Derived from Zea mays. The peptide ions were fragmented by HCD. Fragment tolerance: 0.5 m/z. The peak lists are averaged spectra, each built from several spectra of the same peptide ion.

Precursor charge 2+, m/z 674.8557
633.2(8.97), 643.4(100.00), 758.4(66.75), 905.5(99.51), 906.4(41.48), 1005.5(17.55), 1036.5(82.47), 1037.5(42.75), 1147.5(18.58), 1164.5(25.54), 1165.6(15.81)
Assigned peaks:
643.4: y7
758.4: y8
905.5: y9
1036.5: y10
1164.5: y11
1147.5: y11-NH3
906.4: y9 13C
1037.5: y10 13C
1165.6: y11 13C
Putative peptide: AIQMFDGALLGGR
P(correct): 90%
Chemical formula: C59H97N17O17S
Calculated monoisotopic mass: 1347.6969 Da
Order taken from the database: A1-I2, G7-R13